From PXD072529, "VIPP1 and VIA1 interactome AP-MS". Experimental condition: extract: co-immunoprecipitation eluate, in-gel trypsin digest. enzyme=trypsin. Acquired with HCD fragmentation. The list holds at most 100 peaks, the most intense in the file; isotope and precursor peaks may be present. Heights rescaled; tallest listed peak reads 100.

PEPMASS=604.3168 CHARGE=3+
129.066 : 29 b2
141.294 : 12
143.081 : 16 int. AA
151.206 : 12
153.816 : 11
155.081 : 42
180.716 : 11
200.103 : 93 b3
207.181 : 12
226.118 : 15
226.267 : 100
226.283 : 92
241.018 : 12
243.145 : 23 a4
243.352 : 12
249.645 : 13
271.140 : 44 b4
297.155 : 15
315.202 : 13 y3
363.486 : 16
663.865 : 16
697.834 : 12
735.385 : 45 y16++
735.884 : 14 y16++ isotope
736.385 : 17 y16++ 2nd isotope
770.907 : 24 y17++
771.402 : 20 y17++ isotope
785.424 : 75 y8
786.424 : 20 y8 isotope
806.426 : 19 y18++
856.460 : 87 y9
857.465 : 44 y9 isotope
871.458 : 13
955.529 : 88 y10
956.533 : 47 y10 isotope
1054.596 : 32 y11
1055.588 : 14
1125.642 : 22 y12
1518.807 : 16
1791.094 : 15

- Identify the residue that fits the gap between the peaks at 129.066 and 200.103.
  Spacing 71.037 -> alanine (A), residue mass 71.037.

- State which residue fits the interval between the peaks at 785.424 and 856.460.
  Gap of 71.036 observed, consistent with residue mass 71.037 for alanine (A).

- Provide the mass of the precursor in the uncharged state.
  With 1.00728 as the proton mass, (m/z − 1.00728) × 3 = 1809.929 Da.

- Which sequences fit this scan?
  AGAAAGSAEAVVAGAGERPAK
Confidence: 99%

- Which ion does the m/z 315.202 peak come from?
  For m/z 315.202, the assignment is y3: the last 3 residues (PAK), charge 1+.

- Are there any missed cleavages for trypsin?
  It has none.

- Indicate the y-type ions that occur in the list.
  y3, y8, y9, y10, y11, y12, y16, y17 and y18.

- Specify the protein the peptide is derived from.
  ubiquitinyl hydrolase 1 (CHLRE_14g629300v5, A0A2K3CYM2, Chlamydomonas reinhardtii), residues 455 to 475.